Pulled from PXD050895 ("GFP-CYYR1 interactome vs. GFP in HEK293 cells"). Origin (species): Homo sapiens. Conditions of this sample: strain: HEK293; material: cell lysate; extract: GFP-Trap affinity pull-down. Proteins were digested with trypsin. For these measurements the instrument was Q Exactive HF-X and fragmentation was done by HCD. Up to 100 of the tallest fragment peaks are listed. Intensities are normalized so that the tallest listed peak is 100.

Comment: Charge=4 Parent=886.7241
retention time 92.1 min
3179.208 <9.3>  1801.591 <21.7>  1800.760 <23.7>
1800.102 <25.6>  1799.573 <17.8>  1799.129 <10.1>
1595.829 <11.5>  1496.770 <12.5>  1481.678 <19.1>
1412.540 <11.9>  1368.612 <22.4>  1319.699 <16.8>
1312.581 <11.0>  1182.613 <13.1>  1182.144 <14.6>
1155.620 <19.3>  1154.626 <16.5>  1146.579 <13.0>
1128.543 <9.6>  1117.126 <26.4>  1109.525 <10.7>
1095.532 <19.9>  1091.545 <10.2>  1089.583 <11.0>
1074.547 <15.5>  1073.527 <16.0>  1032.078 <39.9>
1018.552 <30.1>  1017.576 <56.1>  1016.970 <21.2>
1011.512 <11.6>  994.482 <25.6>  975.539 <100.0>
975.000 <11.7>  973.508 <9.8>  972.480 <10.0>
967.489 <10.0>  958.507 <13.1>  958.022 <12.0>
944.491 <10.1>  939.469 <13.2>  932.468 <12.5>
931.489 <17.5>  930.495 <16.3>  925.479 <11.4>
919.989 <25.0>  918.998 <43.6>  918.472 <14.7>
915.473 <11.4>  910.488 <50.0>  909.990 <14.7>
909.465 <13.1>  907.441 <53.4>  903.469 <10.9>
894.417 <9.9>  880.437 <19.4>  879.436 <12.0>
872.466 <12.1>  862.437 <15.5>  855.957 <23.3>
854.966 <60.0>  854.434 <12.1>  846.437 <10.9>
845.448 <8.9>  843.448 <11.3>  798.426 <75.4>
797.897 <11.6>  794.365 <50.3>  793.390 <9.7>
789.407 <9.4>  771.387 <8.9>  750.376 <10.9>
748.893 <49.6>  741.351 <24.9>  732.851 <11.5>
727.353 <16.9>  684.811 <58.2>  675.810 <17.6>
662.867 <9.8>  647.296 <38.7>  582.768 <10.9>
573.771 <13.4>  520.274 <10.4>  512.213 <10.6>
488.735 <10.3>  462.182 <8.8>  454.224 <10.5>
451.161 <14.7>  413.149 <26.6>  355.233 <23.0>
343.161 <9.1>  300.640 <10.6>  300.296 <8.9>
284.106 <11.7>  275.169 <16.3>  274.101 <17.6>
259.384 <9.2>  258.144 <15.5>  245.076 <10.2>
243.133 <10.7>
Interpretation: M[Oxidation]RQSGAFLSTSEGLILQLVGDAVHPQFKEIQK
Conf.: 99%
PTMs: oxidation on M1
Calculated mass: 3542.8555 Da
Precursor mass error: +3.3 ppm
Intensity explained: 58%
Assigned peaks:
275.17  y2
1017.58  y8
1154.63  y9
662.87  y11 2+
1496.77  y13
748.89  y13 2+
1595.83  y14
798.43  y14 2+
854.97  y15 2+
919.00  y16 2+
975.54  y17 2+
1032.08  y18 2+
1117.13  y20 2+
647.30  b6
794.37  b7
907.44  b8
454.22  b8 2+
994.48  b9
1095.53  b10
1368.61  b13
684.81  b13 2+
1481.68  b14
741.35  b14 2+
797.90  b15 2+
854.43  b16 2+
918.47  b17 2+
975.00  b18 2+
258.14  y2-NH3
909.99  y16-H2O 2+
910.49  y16-NH3 2+
843.45  b8-CH4SO
488.74  b9-H2O 2+
582.77  b11-H2O 2+
675.81  b13-H2O 2+
732.85  b14-NH3 2+
909.47  b17-H2O 2+
243.13  internal EI
274.10  internal SEG
343.16  internal VGDA
355.23  internal ILQ
1155.62  y9 iso1